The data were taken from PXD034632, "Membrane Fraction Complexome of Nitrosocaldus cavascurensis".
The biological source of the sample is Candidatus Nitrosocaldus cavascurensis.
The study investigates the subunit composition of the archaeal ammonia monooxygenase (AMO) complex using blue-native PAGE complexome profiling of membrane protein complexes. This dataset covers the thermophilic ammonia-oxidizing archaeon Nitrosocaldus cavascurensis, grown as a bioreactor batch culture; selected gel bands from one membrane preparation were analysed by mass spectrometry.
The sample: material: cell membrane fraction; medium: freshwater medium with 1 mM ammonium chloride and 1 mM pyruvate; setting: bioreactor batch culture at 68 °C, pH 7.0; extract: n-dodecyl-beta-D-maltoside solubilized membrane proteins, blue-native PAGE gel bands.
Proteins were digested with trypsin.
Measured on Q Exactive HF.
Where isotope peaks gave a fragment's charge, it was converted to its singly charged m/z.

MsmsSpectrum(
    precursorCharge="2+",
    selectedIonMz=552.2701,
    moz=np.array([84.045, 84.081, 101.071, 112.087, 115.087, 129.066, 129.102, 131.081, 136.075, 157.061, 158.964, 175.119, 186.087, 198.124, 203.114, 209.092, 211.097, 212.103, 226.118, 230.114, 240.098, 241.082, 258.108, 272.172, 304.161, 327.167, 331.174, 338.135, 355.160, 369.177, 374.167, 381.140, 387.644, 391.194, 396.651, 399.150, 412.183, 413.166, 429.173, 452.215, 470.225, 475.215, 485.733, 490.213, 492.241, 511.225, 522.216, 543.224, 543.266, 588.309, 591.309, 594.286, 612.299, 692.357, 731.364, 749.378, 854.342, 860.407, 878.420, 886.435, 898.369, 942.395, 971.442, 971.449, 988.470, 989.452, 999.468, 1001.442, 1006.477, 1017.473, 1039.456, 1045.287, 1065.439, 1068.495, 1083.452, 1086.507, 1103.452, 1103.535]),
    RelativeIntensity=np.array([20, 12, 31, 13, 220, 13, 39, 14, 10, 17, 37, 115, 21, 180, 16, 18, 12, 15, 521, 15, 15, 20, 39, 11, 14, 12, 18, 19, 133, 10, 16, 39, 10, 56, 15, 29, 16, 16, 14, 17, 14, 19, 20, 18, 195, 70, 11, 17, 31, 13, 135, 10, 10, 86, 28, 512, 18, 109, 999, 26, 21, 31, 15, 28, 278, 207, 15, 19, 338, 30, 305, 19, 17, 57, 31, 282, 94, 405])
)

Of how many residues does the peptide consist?
Its length is 10 residues.

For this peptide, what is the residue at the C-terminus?
Arginine (R)

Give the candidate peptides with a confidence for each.
PQEGTVTSER
Probability: 99%

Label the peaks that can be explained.
E-H2O immonium = 84.045, Q immonium = 101.071, R-NH3 immonium = 112.087, y1 = 175.119, a2 = 198.124, b2-NH3 = 209.092, b2 = 226.118, int QE-CO = 230.114, int QE-H2O = 240.098, int QE = 258.108, y2 = 304.161, a3 = 327.167, b3-NH3 = 338.135, b3 = 355.160, y3-NH3 = 374.167, y3 = 391.194, b4 = 412.183, y4-NH3 = 475.215, y4 = 492.241, p-H2O++ = 543.266, y5 = 591.309, b6-H2O = 594.286, b6 = 612.299, y6 = 692.357, y7-H2O = 731.364, y7 = 749.378, y8-H2O = 860.407, y8 = 878.420, y9-H2O = 988.470, y9-NH3 = 989.452, y9 = 1006.477, p = 1103.535

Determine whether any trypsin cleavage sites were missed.
Missed sites: 0.